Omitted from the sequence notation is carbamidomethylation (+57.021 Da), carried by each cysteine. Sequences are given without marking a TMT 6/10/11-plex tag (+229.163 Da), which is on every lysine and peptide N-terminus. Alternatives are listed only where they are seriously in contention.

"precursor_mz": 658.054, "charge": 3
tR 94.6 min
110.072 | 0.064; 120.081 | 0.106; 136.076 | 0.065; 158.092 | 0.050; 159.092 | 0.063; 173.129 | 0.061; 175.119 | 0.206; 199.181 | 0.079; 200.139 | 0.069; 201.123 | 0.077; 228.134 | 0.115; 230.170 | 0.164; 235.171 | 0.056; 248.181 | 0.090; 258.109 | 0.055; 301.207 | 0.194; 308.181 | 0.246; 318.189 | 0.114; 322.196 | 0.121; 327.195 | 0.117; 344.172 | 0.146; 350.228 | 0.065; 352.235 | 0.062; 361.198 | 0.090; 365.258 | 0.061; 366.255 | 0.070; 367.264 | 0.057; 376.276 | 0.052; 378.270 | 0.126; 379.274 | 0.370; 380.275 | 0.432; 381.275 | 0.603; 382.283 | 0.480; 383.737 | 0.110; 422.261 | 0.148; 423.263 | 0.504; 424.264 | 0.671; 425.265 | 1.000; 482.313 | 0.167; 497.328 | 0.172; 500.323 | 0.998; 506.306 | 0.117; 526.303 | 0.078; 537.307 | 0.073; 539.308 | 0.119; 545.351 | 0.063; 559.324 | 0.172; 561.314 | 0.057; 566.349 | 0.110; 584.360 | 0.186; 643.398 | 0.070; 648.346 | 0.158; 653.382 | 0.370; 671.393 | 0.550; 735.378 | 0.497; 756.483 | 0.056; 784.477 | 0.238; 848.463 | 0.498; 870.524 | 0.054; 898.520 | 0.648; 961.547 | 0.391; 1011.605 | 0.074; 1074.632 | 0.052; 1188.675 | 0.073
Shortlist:
- APVSSLNILLSSTVWR: 0.99
PTMs: only the fixed ones | Calculated mass: 1971.1356 Da | Share of listed intensity explained: 39% | Bond coverage: 13 of 15 | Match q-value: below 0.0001 | From protein: Probable phosphoketolase (Synpcc7942_2080, Q31LF9) | Residues: 521-536 | Protein's organism: Synechococcus elongatus | Observed mass: 1971.140 Da | Order not shown by the fragments: P2-V3, T13-V14
Identified fragments:
y1-NH3	158.092
imm W	159.092
y1	175.119
cleaved tag	230.170
b1	301.207
y2-NH3	344.172
y2	361.198
b3	497.328
y4	561.314
b4-H2O	566.349
b4	584.360
a5	643.398
y5	648.346
b5-H2O	653.382
b5	671.393
y6	735.378
a6	756.483
b6	784.477
y7	848.463
a7	870.524
b7	898.520
y8	961.547
b8	1011.605
y9	1074.632
y10	1188.675

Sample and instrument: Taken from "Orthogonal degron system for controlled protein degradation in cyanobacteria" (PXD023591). This sample is of Synechococcus elongatus PCC 7942 = FACHB-805 origin. Conditions of this sample: strain: PCC 7942; method: TMT labelling, nanoLC-MS/MS Q Exactive HF-X, HCD DDA; mixed conditions: uninduced, 2 h induced, 4 h induced degron system (3 replicates each). enzyme=trypsin.